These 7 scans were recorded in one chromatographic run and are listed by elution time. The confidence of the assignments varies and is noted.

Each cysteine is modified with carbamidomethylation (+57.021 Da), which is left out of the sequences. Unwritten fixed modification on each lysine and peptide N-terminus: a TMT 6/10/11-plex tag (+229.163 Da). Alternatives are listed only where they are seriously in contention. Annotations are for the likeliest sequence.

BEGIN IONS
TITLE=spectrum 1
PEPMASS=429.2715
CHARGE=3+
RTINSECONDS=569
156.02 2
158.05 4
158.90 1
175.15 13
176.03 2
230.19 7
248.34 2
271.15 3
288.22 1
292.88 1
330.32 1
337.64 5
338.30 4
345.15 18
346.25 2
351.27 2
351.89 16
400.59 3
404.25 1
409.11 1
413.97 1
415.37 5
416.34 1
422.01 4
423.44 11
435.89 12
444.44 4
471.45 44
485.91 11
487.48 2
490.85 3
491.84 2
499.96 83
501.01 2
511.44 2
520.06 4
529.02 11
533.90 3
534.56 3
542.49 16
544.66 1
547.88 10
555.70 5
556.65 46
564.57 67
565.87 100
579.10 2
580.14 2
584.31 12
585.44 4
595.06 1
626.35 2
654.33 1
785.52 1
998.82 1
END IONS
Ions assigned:
175.15 y1
584.31 y5
471.45 y6^2
345.15 b1
351.89 b2^2
435.89 b4^2
499.96 b5^2
556.65 b6^2
158.05 y1-NH3
271.15 y2-NH3
490.85 b5-H2O^2
423.44 precursor-H2O^3
585.44 y5 iso1
Peptide candidates:
  DKPAQIR - 90%
Explained intensity: 47%; Cleavages seen: 5 of 6; Neutral mass: 1284.793 Da

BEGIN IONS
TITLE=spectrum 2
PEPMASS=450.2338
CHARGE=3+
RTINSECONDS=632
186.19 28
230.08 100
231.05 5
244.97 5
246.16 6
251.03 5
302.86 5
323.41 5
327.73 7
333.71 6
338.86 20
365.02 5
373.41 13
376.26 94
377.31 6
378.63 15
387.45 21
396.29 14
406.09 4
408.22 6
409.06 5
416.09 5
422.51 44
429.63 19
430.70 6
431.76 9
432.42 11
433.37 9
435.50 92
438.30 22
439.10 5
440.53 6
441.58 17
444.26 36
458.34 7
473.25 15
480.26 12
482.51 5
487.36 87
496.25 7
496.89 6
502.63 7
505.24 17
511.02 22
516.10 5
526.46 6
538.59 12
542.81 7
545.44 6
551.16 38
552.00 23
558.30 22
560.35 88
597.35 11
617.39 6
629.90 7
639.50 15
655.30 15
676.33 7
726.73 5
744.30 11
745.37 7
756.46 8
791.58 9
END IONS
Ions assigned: none
Peptide candidates: unidentified
Neutral mass: 1347.680 Da

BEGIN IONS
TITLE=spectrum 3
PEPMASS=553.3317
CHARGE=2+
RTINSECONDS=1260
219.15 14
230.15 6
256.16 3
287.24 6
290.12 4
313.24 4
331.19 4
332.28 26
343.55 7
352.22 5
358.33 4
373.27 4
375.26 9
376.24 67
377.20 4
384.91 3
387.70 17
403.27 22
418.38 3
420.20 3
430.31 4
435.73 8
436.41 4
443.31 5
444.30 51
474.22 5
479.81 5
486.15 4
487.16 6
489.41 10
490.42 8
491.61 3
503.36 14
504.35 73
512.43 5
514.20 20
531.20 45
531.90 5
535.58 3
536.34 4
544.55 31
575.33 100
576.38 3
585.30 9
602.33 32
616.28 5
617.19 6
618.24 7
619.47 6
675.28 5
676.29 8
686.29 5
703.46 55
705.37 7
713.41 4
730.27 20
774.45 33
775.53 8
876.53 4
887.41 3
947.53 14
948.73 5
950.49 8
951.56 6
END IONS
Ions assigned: none
Peptide candidates: no reliable match
Neutral mass: 1104.649 Da

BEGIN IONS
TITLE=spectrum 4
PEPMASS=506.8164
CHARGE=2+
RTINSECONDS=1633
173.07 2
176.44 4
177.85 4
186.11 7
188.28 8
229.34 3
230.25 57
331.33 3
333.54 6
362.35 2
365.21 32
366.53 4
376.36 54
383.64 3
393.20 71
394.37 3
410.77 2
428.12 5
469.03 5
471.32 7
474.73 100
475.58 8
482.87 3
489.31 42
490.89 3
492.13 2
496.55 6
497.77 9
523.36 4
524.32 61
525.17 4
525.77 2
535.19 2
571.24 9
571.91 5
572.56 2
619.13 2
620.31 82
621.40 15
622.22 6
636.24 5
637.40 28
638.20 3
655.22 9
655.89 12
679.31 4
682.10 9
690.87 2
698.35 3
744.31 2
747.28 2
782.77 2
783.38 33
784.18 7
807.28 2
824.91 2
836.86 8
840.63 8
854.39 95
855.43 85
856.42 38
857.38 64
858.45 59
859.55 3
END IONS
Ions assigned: none
Peptide candidates: no confident match
Neutral mass: 1011.618 Da

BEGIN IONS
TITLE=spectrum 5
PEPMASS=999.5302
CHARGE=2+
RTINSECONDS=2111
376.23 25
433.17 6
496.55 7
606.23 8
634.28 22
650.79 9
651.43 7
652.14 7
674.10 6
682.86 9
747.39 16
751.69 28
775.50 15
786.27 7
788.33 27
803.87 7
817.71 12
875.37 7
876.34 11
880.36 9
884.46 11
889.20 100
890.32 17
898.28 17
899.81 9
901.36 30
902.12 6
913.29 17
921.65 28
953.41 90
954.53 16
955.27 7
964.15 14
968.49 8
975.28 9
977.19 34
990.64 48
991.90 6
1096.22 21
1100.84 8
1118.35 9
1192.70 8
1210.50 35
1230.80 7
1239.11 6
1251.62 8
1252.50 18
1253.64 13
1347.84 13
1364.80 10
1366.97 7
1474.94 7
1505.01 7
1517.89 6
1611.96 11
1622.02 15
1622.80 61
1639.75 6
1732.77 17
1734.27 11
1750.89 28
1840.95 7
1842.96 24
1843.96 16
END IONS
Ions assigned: none
Peptide candidates: no reliable match
Neutral mass: 1997.046 Da

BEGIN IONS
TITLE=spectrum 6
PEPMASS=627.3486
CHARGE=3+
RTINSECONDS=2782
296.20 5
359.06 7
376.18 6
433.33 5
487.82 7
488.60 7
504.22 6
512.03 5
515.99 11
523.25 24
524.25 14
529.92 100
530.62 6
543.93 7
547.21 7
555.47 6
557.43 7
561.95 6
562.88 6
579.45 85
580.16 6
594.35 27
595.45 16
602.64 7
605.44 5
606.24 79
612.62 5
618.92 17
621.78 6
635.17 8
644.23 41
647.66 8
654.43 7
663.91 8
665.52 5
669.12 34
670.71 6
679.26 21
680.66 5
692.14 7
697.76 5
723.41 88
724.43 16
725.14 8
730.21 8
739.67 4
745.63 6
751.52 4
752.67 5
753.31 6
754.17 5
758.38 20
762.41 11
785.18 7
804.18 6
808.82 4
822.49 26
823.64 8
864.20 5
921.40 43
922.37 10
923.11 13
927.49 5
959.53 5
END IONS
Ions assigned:
376.18 y1
523.25 y2
594.35 y3
723.41 y4
822.49 y5
959.53 y6
561.95 y7^2
758.38 b5
921.40 b6
529.92 b7^2
579.45 b8^2
644.23 b9^2
679.26 b10^2
724.43 y4 iso1
823.64 y5 iso1
922.37 b6 iso1
Peptide candidates:
  NETALYHVEAFK - 95%
Explained intensity: 54%; Cleavages seen: 7 of 11; Species: Mus musculus; Neutral mass: 1879.024 Da

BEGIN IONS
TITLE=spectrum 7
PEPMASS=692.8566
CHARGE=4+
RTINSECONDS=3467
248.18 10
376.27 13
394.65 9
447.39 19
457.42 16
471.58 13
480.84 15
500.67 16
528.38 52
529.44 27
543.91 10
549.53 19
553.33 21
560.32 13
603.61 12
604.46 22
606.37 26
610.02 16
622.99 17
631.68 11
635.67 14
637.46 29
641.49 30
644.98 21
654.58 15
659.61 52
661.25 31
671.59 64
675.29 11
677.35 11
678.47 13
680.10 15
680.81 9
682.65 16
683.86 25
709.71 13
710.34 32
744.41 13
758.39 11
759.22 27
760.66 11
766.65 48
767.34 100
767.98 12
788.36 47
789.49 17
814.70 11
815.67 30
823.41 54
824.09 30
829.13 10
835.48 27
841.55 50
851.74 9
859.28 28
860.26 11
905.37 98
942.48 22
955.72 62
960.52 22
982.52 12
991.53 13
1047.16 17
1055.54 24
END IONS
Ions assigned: none
Peptide candidates: no peptide assigned
Neutral mass: 2767.397 Da

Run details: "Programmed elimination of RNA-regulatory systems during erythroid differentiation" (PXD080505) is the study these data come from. Organisms in this study: Homo sapiens and Mus musculus. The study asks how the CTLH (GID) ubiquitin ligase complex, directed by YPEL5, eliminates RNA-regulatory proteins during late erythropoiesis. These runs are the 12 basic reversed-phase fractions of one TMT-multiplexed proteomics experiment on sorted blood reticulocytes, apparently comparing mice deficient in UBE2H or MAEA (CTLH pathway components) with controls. The peptides come from proteins digested with trypsin. Tandem mass spectra were obtained by CID. Fragment masses are of low resolution, good to about 0.5 m/z.